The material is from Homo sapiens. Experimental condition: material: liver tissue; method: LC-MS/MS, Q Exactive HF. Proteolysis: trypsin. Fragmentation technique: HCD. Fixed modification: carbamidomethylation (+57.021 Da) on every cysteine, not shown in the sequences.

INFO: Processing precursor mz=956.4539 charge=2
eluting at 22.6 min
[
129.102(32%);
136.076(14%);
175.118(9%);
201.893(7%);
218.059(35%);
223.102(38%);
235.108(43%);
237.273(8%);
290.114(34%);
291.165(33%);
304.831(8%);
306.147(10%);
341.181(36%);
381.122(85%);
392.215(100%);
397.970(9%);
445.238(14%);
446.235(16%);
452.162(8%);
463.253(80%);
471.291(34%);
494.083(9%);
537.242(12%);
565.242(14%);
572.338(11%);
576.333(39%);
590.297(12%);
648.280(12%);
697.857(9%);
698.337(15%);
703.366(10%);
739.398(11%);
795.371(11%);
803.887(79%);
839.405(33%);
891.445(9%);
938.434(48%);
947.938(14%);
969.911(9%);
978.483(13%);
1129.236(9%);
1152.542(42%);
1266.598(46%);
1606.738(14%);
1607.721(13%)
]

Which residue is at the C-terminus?
R (arginine).

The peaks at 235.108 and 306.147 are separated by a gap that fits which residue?
For a gap of 71.039, the match is alanine (A), with residue mass 71.037.

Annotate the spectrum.
175.118 y1 +R, 446.235 y4 +PSS, 590.297 y6 +GS, 703.366 y7 +I, 891.445 y9 +ST, 978.483 y10 +S, 1152.542 y12 +SS, 1266.598 y13 +N, 697.857 y14++ +K, 1606.738 y16 +PD, 803.887 y16++, 839.405 y17++ +A, 235.108 b2 +YA, 306.147 b3 +A, 795.371 y16-NH3++, 947.938 parent-NH3++, 341.181 int(PDK), 136.076 immonium Y

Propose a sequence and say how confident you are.
* YAAPDKNSSSSTIGSPSSR (near certain)

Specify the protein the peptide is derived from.
Intermembrane lipid transfer protein VPS13D (VPS13D, Q5THJ4), residues 2996 to 3014.

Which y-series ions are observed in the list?
y1, y4, y6, y7, y9, y10, y12, y13, y14, y16 and y17.

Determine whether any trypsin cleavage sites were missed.
Missed cleavages: 1; C-terminal to K6.